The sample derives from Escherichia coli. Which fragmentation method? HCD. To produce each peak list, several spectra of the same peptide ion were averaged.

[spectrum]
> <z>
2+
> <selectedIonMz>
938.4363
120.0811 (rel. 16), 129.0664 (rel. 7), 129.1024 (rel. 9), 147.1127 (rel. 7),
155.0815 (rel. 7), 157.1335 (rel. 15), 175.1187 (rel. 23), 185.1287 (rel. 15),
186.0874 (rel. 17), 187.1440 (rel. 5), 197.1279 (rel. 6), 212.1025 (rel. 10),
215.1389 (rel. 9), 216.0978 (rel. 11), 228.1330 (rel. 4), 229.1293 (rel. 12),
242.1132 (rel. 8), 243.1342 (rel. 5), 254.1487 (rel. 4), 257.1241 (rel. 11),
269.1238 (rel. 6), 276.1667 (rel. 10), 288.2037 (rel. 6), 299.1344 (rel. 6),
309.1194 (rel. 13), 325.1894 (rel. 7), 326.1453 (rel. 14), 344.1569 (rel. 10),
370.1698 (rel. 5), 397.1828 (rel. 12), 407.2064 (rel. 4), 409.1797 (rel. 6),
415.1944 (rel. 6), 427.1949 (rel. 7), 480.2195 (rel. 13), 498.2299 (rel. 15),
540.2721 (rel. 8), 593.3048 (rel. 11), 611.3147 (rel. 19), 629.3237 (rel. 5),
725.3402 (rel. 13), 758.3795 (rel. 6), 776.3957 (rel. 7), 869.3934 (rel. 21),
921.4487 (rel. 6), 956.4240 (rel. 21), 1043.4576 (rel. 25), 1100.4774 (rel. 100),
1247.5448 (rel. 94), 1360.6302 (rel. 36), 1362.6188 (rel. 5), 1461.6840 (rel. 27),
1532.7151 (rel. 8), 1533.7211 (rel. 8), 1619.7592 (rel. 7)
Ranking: {"GAGASATLFGSSGSGNFMTR": "99%"}
Modified residues: none
Elemental formula: C78H122N24O28S
Calculated monoisotopic mass: 1874.8581 Da
Protein: Protein-export membrane protein SecG (secG, P0AG99)
Location: 35-54
Peak labels: 120.0811 -> imm F, 129.0664 -> b(2), 175.1187 -> y(1), 186.0874 -> b(3), 187.1440 -> int TL-CO, 197.1279 -> int TL-H2O, 215.1389 -> int TL, 216.0978 -> int GAS, 229.1293 -> a(4), 257.1241 -> b(4), 276.1667 -> y(2), 326.1453 -> b(5)-H2O, 344.1569 -> b(5), 397.1828 -> b(6)-H2O, 407.2064 -> y(3), 415.1944 -> b(6), 498.2299 -> b(7)-H2O, 611.3147 -> b(8)-H2O, 629.3237 -> b(8), 725.3402 -> y(6), 758.3795 -> b(9)-H2O, 776.3957 -> b(9), 869.3934 -> y(8), 956.4240 -> y(9), 1043.4576 -> y(10), 1100.4774 -> y(11), 1247.5448 -> y(12), 1360.6302 -> y(13), 1461.6840 -> y(14), 1532.7151 -> y(15), 1533.7211 -> y(15)+i, 1619.7592 -> y(16)